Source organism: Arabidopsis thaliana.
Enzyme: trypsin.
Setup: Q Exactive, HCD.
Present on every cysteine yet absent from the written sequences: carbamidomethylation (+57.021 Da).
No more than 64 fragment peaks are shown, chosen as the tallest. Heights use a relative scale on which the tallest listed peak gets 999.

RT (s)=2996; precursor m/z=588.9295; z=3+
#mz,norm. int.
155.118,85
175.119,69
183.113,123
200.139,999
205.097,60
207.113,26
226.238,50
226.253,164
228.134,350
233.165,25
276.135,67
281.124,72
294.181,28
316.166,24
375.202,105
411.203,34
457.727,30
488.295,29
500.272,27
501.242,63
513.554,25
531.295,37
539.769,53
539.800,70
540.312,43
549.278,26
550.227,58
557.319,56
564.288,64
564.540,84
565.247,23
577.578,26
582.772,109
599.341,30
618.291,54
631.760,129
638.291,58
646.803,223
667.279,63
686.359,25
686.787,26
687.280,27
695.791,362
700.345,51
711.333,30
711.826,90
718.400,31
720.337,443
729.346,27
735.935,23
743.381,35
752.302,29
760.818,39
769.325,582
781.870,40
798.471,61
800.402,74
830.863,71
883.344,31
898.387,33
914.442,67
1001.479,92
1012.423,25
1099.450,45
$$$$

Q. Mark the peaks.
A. 175.119 y1 | 200.139 a2 | 205.097 internal FG | 228.134 b2 | 276.135 internal FGA | 375.202 b3 | 457.727 y9-H3PO4²⁺ | 488.295 y4 | 501.242 y10-H3PO4²⁺ | 550.227 y10²⁺ | 557.319 y5-H3PO4 | 582.772 y11-H3PO4²⁺ | 618.291 y12-H3PO4²⁺ | 631.760 y11²⁺ | 646.803 y13-H3PO4²⁺ | 667.279 y12²⁺ | 686.359 y6-H3PO4 | 686.787 y13-H2O²⁺ | 687.280 y13-NH3²⁺ | 695.791 y13²⁺ | 720.337 y14-H3PO4²⁺ | 743.381 y7-H3PO4 | 760.818 y14-NH3²⁺ | 769.325 y14²⁺ | 800.402 y8-H3PO4 | 898.387 y8 | 914.442 y9-H3PO4 | 1001.479 y10-H3PO4 | 1012.423 y9 | 1099.450 y10

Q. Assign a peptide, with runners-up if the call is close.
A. NLFGAYSNGGES[+79.9663]ANKR
ID confidence: 0.99
Other possibilities: none